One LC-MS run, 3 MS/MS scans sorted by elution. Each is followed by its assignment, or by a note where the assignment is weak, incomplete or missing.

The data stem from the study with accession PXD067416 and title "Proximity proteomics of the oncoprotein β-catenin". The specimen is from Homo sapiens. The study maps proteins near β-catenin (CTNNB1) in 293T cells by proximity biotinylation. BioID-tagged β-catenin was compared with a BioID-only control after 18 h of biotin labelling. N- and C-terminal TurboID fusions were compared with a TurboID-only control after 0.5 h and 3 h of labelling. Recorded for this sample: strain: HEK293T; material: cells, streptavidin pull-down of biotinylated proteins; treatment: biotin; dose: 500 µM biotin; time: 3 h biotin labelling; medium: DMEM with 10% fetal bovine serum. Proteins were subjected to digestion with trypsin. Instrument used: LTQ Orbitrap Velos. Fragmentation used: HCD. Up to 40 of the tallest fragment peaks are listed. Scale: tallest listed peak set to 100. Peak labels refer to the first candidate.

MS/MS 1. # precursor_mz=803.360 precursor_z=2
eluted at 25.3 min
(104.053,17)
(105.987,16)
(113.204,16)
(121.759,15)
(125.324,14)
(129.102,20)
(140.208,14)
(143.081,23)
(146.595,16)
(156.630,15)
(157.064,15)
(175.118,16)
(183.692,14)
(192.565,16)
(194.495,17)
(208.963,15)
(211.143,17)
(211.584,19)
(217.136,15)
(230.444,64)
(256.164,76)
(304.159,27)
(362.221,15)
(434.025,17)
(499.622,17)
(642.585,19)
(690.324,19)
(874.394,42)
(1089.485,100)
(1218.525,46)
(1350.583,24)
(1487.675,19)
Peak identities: y1 +R at 175.118, y2 +E at 304.159, y7 at 874.394, y9 +SQ at 1089.485, y10 +E at 1218.525, b2 +AA at 143.081, b3 +L at 256.164, immonium M at 104.053
ID: AALMESQGQQQEER as its M+1 isotope, fairly confident
Calculated mass: 1603.7260 Da; Species: Homo sapiens; Measured neutral mass: 1604.705 Da (M+1 peak)

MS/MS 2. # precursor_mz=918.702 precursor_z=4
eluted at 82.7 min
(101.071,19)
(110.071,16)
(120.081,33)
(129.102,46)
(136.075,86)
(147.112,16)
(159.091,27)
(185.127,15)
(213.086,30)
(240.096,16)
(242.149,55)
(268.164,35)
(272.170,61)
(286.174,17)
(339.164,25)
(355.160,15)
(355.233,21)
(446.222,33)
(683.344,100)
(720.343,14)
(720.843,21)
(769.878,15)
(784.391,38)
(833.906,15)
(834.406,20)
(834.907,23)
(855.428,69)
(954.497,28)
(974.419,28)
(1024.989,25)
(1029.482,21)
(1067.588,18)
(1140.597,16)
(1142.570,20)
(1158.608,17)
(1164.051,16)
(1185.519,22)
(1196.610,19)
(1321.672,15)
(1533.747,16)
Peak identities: y1 +K at 147.112, y6 at 683.344, y7 +T at 784.391, y8 +A at 855.428, y9 +V at 954.497, y10 +L at 1067.588, y11 +E at 1196.610, y14 +SSY at 1533.747, y19^2+ at 1024.989, b2 +IQ at 242.149, b3 +L at 355.233, b10 at 1158.608, b11 +Y at 1321.672, y1-H2O at 129.102, b10-H2O at 1140.597, internal-PD at 213.086, internal-PEQ at 355.160, immonium Q at 101.071, immonium H at 110.071, immonium F at 120.081, immonium Y at 136.075
ID: IQLKPEQFSSYLTSPDVGFSSYELVATPHNTSK as its M+1 isotope, leaning
Measured neutral mass: 3670.779 Da (M+1 peak)

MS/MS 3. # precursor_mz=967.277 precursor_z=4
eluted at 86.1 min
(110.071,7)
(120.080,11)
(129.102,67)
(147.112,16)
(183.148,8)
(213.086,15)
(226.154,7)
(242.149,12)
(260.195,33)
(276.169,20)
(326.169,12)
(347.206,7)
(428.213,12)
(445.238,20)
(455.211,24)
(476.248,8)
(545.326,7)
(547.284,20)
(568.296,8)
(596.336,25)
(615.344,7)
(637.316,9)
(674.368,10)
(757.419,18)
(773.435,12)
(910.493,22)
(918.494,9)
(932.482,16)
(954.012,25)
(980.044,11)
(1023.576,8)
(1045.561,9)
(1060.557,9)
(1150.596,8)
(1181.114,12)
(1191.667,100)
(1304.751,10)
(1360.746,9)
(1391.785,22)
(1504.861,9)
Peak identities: y1 +K at 147.112, y2 +I at 260.195, y5 +GLD at 545.326, y6 +E at 674.368, y7 +V at 773.435, y8 +H at 910.493, y9 +I at 1023.576, y11 +PA at 1191.667, y11^2+ at 596.336, y12 +L at 1304.751, y13 +S at 1391.785, y14 +L at 1504.861, y18^2+ at 980.044, b2 +FK at 276.169, b3 +A at 347.206, b4 +E at 476.248, b5 +A at 547.284, b7 +PL at 757.419, b17^2+ at 918.494, b18^2+ +A at 954.012, b22^2+ at 1181.114, y1-H2O at 129.102, internal-PD at 213.086, internal-PK at 226.154, internal-LQ at 242.149, internal-PDL at 326.169, internal-GELQ at 428.213, internal-PDLE at 455.211, internal-PDLEL at 568.296, immonium H at 110.071, immonium F at 120.080
ID: FKAEAPLPSPKLEGELQAPDLELSLPAIHVEGLDIK as its M+1 isotope, confident
Calculated mass: 3864.0925 Da; Species: Homo sapiens; Measured neutral mass: 3865.079 Da (M+1 peak)